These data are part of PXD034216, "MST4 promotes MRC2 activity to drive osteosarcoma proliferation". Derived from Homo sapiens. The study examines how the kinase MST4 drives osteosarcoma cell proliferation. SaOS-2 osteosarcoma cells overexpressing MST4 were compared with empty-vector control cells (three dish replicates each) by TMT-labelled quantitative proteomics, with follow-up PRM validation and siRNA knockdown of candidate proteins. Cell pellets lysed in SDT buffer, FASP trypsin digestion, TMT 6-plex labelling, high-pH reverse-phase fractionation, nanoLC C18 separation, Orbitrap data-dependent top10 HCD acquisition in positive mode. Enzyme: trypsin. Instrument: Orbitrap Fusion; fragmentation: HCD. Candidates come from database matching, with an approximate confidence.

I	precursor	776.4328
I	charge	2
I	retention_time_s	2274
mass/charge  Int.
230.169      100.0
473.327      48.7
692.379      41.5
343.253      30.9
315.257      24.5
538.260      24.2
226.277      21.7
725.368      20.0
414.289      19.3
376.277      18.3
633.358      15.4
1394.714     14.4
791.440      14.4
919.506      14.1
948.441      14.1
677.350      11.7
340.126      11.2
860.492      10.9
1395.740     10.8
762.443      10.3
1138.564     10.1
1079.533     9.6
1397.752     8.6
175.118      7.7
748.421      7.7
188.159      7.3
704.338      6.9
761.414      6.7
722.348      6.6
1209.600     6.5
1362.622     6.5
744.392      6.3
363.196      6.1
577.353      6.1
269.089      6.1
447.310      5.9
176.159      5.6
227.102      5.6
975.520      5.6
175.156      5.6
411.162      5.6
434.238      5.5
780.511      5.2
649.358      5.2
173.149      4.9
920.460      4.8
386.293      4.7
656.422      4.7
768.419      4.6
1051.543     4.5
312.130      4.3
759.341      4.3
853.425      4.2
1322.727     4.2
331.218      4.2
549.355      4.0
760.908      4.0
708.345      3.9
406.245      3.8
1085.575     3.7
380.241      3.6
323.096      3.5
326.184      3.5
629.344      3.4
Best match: [+229.1629]-IAYDVQC[+57.0215]PK[+229.1629] (near certain, 99%)
Share of listed intensity explained: 56%; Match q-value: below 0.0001; From protein: Calcium uniporter regulatory subunit MCUb, mitochondrial (MCUB, Q9NWR8); Residues: 141-149; Protein's organism: Homo sapiens; Neutral mass: 1550.851 Da; Residues the ladder does not order: none
Peak annotations:
376.277	y(1)
473.327	y(2)
633.358	y(3)
761.414	y(4)
860.492	y(5)
975.520	y(6)
1138.564	y(7)
1209.600	y(8)
343.253	b(1)
414.289	b(2)
577.353	b(3)
692.379	b(4)
791.440	b(5)
919.506	b(6)
1079.533	b(7)
744.392	y(4)-NH3
315.257	a(1)
386.293	a(2)
549.355	a(3)
1051.543	a(7)
230.169	tag ion